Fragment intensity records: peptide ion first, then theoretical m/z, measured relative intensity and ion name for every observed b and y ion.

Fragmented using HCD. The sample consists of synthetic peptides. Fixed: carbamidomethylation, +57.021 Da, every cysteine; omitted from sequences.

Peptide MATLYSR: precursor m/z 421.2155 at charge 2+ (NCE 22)
175.119 <3> [y1]; 203.085 <36> [b2]; 262.151 <6> [y2]; 269.653 <3> [y4²⁺]; 304.133 <10> [b3]; 320.177 <7> [y5²⁺]; 417.217 <1> [b4]; 425.214 <42> [y3]; 538.298 <29> [y4]; 639.346 <100> [y5];
710.383 <49> [y6]

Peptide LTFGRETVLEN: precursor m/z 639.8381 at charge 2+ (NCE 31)
133.061 <60> [y1]; 215.139 <28> [b2]; 262.103 <17> [y2]; 375.187 <9> [y3]; 403.214 <3> [b7²⁺]; 452.748 <6> [b8²⁺]; 474.256 <1> [y4]; 509.290 <2> [b9²⁺]; 573.811 <1> [b10²⁺]; 575.330 <4> [b5];
704.373 <5> [b6]; 805.420 <24> [b7]; 860.447 <15> [y7]; 904.489 <100> [b8]; 917.469 <13> [y8]; 1017.573 <93> [b9]; 1064.537 <37> [y9]; 1146.615 <66> [b10]; 1165.585 <10> [y10]

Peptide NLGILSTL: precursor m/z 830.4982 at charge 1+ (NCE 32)
228.134 <73> [b2]; 233.150 <9> [y2]; 285.156 <100> [b3]; 320.182 <3> [y3]; 398.240 <48> [b4]; 433.266 <2> [y4]; 511.324 <9> [b5]; 598.356 <2> [b6]; 699.404 <1> [b7]

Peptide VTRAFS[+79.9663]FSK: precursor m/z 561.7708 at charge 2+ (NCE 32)
147.113 <100> [y1]; 201.123 <25> [b2]; 234.145 <66> [y2]; 357.224 <13> [b3]; 381.213 <8> [y3]; 428.262 <7> [b4]; 575.330 <18> [b5]

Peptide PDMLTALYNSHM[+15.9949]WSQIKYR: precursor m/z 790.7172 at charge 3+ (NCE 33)
175.119 <13> [y1]; 213.087 <100> [b2]; 338.182 <11> [y2]; 344.127 <78> [b3]; 457.212 <13> [b4]; 466.277 <14> [y3]; 558.259 <5> [b5]; 564.287 <3> [y8²⁺]; 579.361 <8> [y4]; 629.296 <6> [b6];
632.816 <10> [y9²⁺]; 676.332 <6> [y10²⁺]; 707.420 <5> [y5]; 733.354 <11> [y11²⁺]; 742.380 <5> [b7]; 794.452 <19> [y6]; 814.886 <23> [y12²⁺]; 871.428 <17> [y13²⁺]; 906.946 <29> [y14²⁺]; 957.470 <41> [y15²⁺];
980.531 <27> [y7]; 1014.012 <16> [y16²⁺]; 1079.532 <13> [y17²⁺]; 1127.567 <9> [y8]; 1137.046 <11> [y18²⁺]; 1264.625 <5> [y9]; 1351.658 <5> [y10]; 1465.700 <4> [y11]; 1628.764 <1> [y12]

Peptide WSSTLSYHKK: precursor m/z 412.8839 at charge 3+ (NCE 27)
147.113 <27> [y1]; 206.637 <4> [y3²⁺]; 274.119 <9> [b2]; 275.208 <20> [y2]; 288.169 <6> [y4²⁺]; 331.685 <18> [y5²⁺]; 388.227 <15> [y6²⁺]; 412.267 <40> [y3]; 438.751 <29> [y7²⁺]; 462.198 <2> [b4];
482.267 <58> [y8²⁺]; 525.783 <100> [y9²⁺]; 545.769 <21> [b9²⁺]; 575.330 <25> [y4]; 662.362 <79> [y5]; 775.446 <30> [y6]; 876.494 <16> [y7]

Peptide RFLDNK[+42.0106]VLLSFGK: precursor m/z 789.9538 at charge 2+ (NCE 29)
147.113 <35> [y1]; 204.134 <93> [y2]; 351.203 <74> [y3]; 408.722 <22> [b6²⁺]; 438.235 <100> [y4]; 458.256 <35> [b7²⁺]; 514.798 <40> [b8²⁺]; 532.288 <60> [b4]; 551.319 <43> [y5]; 571.340 <8> [b9²⁺];
614.856 <8> [b10²⁺]; 664.403 <31> [y6]; 816.436 <31> [b6]; 915.505 <87> [b7]; 1028.589 <77> [b8]; 1047.620 <28> [y9]; 1141.673 <92> [b9]; 1228.705 <59> [b10]; 1375.773 <39> [b11]; 1432.795 <26> [b12]

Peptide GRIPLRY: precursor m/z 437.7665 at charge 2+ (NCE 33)
182.081 <54> [y1]; 214.130 <30> [b2]; 274.663 <4> [y4²⁺]; 327.214 <34> [b3]; 338.182 <5> [y2]; 347.230 <24> [b6²⁺]; 409.256 <3> [y6²⁺]; 451.266 <6> [y3]; 537.351 <42> [b5]; 548.319 <100> [y4];
661.403 <41> [y5]

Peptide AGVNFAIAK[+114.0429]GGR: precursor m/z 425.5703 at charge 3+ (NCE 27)
129.066 <8> [b2]; 175.119 <4> [y1]; 228.134 <6> [b3]; 232.140 <3> [y2]; 266.154 <9> [y4²⁺]; 289.162 <45> [y3]; 301.672 <23> [y5²⁺]; 342.177 <6> [b4]; 358.214 <13> [y6²⁺]; 393.733 <6> [y7²⁺];
467.267 <13> [y8²⁺]; 489.246 <13> [b5]; 524.288 <8> [y9²⁺]; 531.300 <35> [y4]; 560.283 <11> [b6]; 573.823 <5> [y10²⁺]; 602.337 <100> [y5]; 673.367 <4> [b7]; 715.421 <56> [y6]; 786.458 <48> [y7];
933.526 <11> [y8]; 1047.569 <4> [y9]

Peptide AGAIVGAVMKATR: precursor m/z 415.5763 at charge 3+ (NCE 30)
129.066 <26> [b2]; 175.119 <7> [y1]; 200.103 <20> [b3]; 238.153 <1> [y4²⁺]; 276.167 <3> [y2]; 303.673 <5> [y5²⁺]; 313.187 <4> [b4]; 347.204 <13> [y3]; 353.207 <12> [y6²⁺]; 388.726 <14> [y7²⁺];
412.255 <1> [b5]; 417.237 <75> [y8²⁺]; 466.771 <100> [y9²⁺]; 469.277 <1> [b6]; 475.299 <22> [y4]; 523.313 <16> [y10²⁺]; 558.832 <6> [y11²⁺]; 587.342 <10> [y12²⁺]; 606.339 <39> [y5]; 705.408 <15> [y6];
776.445 <9> [y7]; 833.466 <50> [y8]; 932.535 <15> [y9]

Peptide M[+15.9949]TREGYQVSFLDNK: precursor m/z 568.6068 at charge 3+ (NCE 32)
147.113 <6> [y1]; 249.090 <2> [b2]; 261.156 <47> [y2]; 296.131 <2> [b5²⁺]; 318.671 <3> [y5²⁺]; 362.187 <2> [y6²⁺]; 376.183 <32> [y3]; 377.663 <9> [b6²⁺]; 405.191 <4> [b3]; 441.692 <30> [b7²⁺];
489.267 <41> [y4]; 491.227 <5> [b8²⁺]; 534.234 <2> [b4]; 534.743 <3> [b9²⁺]; 591.255 <18> [b5]; 608.277 <1> [b10²⁺]; 636.335 <37> [y5]; 723.367 <100> [y6]; 728.365 <2> [y12²⁺]; 754.319 <60> [b6];
778.889 <2> [y13²⁺]; 822.436 <40> [y7]; 882.377 <64> [b7]; 950.494 <2> [y8]; 981.446 <7> [b8]; 1068.478 <3> [b9]

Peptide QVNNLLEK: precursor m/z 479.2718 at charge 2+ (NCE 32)
147.113 <58> [y1]; 228.134 <14> [b2]; 276.155 <62> [y2]; 342.177 <37> [b3]; 389.239 <57> [y3]; 502.324 <33> [y4]; 616.366 <32> [y5]; 730.409 <100> [y6]; 811.431 <3> [b7]; 829.478 <20> [y7]

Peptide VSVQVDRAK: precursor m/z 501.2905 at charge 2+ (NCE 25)
147.113 <8> [y1]; 187.108 <28> [b2]; 218.150 <3> [y2]; 286.176 <3> [b3]; 358.706 <17> [y6²⁺]; 374.251 <26> [y3]; 408.240 <100> [y7²⁺]; 414.235 <20> [b4]; 451.756 <86> [y8²⁺]; 489.278 <32> [y4];
513.303 <5> [b5]; 588.346 <51> [y5]; 628.330 <11> [b6]; 716.405 <77> [y6]; 784.431 <6> [b7]; 815.473 <29> [y7]; 855.468 <12> [b8]; 902.505 <18> [y8]